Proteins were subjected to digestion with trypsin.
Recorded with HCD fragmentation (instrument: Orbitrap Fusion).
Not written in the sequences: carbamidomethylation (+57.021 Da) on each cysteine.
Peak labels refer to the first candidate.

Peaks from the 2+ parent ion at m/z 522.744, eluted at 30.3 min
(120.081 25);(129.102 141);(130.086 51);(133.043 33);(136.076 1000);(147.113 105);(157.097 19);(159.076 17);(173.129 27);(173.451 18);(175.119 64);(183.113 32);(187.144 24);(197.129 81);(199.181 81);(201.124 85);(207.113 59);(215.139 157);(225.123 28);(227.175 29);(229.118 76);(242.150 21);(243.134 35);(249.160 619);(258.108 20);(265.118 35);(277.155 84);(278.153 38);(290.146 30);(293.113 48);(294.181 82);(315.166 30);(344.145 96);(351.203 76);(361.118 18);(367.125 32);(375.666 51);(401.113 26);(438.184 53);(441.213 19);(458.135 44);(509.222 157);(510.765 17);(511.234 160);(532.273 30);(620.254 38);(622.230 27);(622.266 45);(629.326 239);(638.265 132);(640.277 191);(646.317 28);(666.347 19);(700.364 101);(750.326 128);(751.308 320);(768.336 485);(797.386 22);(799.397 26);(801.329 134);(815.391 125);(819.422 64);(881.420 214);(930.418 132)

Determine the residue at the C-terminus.
It is lysine (K).

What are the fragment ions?
mz,ion
147.113,y1
294.181,y2
351.203,y3
511.234,y4
640.277,y5
768.336,y6
881.420,y7
441.213,y7 2+
277.155,b2
751.308,b6
129.102,y1-H2O
130.086,y1-NH3
622.266,y5-H2O
750.326,y6-H2O
375.666,y6-H2O 2+
249.160,a2
242.150,LQ internal
258.108,QE internal
120.081,imm(F)
133.043,imm(C(cam))
136.076,imm(Y)

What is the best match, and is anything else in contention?
#1 YLQECGFK, probability 99%